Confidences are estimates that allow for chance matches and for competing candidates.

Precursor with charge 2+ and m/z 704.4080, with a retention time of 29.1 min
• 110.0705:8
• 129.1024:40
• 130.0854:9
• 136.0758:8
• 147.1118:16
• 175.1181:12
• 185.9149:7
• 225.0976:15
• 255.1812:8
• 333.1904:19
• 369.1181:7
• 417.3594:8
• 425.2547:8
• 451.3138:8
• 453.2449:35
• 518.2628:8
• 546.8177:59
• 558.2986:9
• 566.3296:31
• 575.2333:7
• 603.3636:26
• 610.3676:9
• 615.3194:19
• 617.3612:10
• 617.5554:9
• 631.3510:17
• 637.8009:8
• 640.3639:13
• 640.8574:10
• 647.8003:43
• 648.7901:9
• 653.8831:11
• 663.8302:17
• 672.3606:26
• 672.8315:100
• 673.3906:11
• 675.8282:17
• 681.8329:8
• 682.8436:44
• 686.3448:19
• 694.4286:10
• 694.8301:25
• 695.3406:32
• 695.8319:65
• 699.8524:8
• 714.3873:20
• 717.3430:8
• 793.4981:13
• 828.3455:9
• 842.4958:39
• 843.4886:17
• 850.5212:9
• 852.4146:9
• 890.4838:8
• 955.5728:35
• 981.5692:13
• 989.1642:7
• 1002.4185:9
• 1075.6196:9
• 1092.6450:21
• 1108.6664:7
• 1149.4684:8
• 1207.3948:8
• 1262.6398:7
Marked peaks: 110.07 is H immonium; 129.10 is y1-H2O; 130.09 is y1-NH3; 147.11 is y1; 333.19 is y2; 453.24 is b4; 546.82 is y9²⁺; 558.30 is y4; 566.33 is b5; 603.36 is y10²⁺; 615.32 is y5; 631.35 is b11²⁺; 653.88 is y11²⁺; 694.43 is b6; 714.39 is y6; 793.50 is b7; 842.50 is y7; 850.52 is b8; 955.57 is y8; 1075.62 is b10; 1092.65 is y9
Best hit: TTIHIKVGPQWK (almost certain, 99%)
PTMs: none
Molecular formula: C66H106N18O16
Calculated mass: 1406.8034 Da
Precursor mass error: -1.4 ppm
Matched intensity: 40%
Bond coverage: 10 of 11
Observed mass: 1406.801 Da

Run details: MS/MS fragmentation: HCD. Origin: chemical peptide synthesis.